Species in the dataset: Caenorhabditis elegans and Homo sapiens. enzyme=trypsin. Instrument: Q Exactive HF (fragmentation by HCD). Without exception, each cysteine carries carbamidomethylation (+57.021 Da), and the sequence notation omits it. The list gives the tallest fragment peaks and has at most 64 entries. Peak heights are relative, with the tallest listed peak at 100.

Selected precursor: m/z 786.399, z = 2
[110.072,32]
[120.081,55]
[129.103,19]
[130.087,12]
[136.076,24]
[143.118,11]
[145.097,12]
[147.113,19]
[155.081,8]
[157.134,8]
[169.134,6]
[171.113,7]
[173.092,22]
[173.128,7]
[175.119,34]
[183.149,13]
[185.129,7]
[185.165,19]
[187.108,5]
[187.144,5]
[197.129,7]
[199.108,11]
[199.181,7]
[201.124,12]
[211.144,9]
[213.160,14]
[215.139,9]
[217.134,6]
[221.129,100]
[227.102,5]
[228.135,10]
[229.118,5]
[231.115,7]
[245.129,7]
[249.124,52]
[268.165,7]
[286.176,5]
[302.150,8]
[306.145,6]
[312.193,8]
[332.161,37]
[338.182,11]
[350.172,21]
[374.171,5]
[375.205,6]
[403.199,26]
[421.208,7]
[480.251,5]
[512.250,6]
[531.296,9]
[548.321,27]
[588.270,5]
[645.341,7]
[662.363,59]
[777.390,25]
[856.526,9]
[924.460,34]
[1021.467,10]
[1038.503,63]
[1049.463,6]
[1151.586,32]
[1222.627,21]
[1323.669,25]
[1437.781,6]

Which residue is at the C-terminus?
Arginine, i.e. R.

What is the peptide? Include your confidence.
  TFTALNFDNPIYR	confident

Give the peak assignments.
* 120.081 = imm F
* 136.076 = imm Y
* 145.097 = TA-CO internal
* 155.081 = TA-H2O internal
* 157.134 = AL-CO internal
* 173.092 = TA internal
* 175.119 = y1
* 183.149 = PI-CO internal
* 185.129 = AL internal
* 211.144 = PI internal
* 221.129 = a2
* 228.135 = LN internal
* 231.115 = b2-H2O
* 249.124 = b2
* 268.165 = TAL-H2O internal
* 286.176 = TAL internal
* 332.161 = b3-H2O
* 338.182 = y2
* 350.172 = b3
* 375.205 = LNF internal
* 403.199 = b4-H2O
* 421.208 = b4
* 531.296 = y4-NH3
* 548.321 = y4
* 645.341 = y5-NH3
* 662.363 = y5
* 777.390 = y6
* 924.460 = y7
* 1021.467 = y8-NH3
* 1038.503 = y8
* 1151.586 = y9
* 1222.627 = y10
* 1323.669 = y11